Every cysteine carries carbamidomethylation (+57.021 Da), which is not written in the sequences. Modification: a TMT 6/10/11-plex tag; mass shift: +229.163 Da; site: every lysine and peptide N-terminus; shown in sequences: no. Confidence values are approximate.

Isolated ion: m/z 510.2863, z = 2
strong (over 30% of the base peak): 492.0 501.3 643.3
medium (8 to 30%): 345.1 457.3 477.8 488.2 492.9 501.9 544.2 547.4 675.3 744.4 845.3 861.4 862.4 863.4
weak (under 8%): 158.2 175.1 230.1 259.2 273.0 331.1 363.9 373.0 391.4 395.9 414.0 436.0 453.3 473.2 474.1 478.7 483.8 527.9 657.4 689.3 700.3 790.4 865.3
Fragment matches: {"y1 +R": 175.1, "y5": 547.4, "y6 +Q": 675.3, "b1 +D": 345.1, "b2 +Q": 473.2, "b3 +A": 544.2, "b4 +V": 643.3, "b5 +T": 744.4, "b6 +T": 845.3, "y6-H2O": 657.4, "parent-H2O++": 501.3}
Ranked matches:
#1 DQAVTTR: very strong
Modified residues: only the fixed ones
Share of listed intensity explained: 38%
Cleavages seen: 6 of 6
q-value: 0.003
Protein: Macrophage-expressed gene 1 protein (Mpeg1, Q9WV57)
Position in protein: 143-149
Measured neutral mass: 1018.558 Da
Order not fixed by the main ion series: none

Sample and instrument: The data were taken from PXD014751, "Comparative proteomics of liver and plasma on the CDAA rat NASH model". Origin (species): Rattus norvegicus. Sample conditions: strain: Han Wistar (RjHan:WI); time: 12 weeks on diet; diet: CDAA and CSAA animals mixed in one TMT plex. Proteolysis: trypsin. Instrument: Orbitrap Fusion Lumos; fragmentation: CID. The fragment scans are low resolution (about ±0.5 m/z).